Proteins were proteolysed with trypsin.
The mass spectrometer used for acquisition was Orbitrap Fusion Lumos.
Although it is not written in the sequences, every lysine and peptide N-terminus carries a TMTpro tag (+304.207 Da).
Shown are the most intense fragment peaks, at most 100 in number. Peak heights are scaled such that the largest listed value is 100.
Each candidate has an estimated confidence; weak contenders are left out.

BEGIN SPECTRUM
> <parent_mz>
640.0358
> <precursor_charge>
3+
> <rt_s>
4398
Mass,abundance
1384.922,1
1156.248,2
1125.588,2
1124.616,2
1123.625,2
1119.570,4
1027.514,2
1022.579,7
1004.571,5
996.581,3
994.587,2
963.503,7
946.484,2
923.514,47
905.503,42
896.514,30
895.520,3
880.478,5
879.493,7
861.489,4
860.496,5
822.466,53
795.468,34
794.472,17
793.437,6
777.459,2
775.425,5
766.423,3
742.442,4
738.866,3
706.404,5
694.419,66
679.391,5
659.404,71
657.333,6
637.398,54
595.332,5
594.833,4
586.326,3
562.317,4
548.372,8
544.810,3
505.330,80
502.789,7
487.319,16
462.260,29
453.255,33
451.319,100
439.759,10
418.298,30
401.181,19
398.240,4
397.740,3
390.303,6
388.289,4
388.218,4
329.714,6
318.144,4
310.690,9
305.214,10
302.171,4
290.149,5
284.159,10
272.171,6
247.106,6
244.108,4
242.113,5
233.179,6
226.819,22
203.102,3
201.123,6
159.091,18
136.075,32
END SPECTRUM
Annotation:
| m/z | ion |
|---|---|
| 451.319 | y(1)+ +K |
| 637.398 | y(2)+ +W |
| 694.419 | y(3)+ +G |
| 795.468 | y(4)+ +T |
| 398.240 | y(4)++ |
| 896.514 | y(5)+ +T |
| 418.298 | b(1)+ +L |
| 505.330 | b(2)+ +S |
| 659.404 | b(4)+ +PG |
| 822.466 | b(5)+ +Y |
| 923.514 | b(6)+ +T |
| 1022.579 | b(7)+ +V |
| 1123.625 | b(8)+ +T |
| 310.690 | y(2)-NH3++ |
| 777.459 | y(4)-H2O+ |
| 879.493 | y(5)-NH3+ |
| 439.759 | y(5)-H2O++ |
| 487.319 | b(2)-H2O+ |
| 905.503 | b(6)-H2O+ |
| 1004.571 | b(7)-H2O+ |
| 390.303 | a(1)+ |
| 794.472 | a(5)+ |
| 895.520 | a(6)+ |
| 994.587 | a(7)+ |
| 201.123 | int TV |
| 203.102 | int TT |
| 242.113 | int SPG |
| 244.108 | int GW |
| 284.159 | int TVT-H2O |
| 302.171 | int TVT |
| 318.144 | int PGY |
| 136.075 | Imm-Y |
| 159.091 | Imm-W |
| 305.214 | intact tag |
Possible sequences:
1) LSPGYTVTTGWK (prob. 99%)
Modified residues: only the fixed ones
Elemental formula: C77[13C]14H142N16[15N]4O24
Calculated mass: 1917.0857 Da
Error: -0.1 ppm
Share of listed intensity explained: 76%
Backbone bonds with an ion: 10 of 11
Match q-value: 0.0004
Measured neutral mass: 1917.086 Da
Probably co-isolated: VTSNSVM(ox)NSFFIPR, 3+, precursor 640.34. Ions: y(2)+ 272.171, y(5)+ 679.391, b(4)+ 706.404, y(6)+ 766.423, b(5)+ 793.437